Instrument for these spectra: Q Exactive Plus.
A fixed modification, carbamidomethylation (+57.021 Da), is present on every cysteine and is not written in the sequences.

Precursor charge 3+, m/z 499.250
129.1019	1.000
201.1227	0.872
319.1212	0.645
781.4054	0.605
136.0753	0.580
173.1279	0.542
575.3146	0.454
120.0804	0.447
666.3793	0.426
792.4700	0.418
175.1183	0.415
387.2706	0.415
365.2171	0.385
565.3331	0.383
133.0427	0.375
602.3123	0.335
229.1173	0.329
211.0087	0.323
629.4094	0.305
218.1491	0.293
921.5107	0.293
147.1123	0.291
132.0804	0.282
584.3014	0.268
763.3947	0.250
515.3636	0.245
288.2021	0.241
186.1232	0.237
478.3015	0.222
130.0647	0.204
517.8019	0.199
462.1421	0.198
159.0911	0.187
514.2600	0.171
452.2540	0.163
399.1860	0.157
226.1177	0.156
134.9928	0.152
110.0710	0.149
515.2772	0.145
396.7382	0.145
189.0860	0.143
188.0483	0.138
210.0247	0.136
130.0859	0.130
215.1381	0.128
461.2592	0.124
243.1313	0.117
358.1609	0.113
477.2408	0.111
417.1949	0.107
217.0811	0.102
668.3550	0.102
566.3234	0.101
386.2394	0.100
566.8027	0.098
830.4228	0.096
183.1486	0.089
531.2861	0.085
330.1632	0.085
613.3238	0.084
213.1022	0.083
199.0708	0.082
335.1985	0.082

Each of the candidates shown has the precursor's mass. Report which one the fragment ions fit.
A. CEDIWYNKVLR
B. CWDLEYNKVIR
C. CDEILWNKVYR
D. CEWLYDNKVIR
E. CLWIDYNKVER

CWDLEYNKVIR, listed as B. Matched ions (b and y): 8 for A, 13 for B, 3 for C, 6 for D and 2 for E.

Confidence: secure, 99%
Explained peaks: 175.12 = y1, 288.20 = y2, 387.27 = y3, 515.36 = y4, 629.41 = y5, 792.47 = y6, 396.74 = y6²⁺, 921.51 = y7, 461.26 = y7²⁺, 517.80 = y8²⁺, 575.31 = y9²⁺, 668.36 = y10²⁺, 462.14 = b3, 452.25 = y7-H2O²⁺, 566.80 = y9-NH3²⁺, 133.04 = a1, 319.12 = a2, 358.16 = internal-DLE, 136.08 = imm. Y, 159.09 = imm. W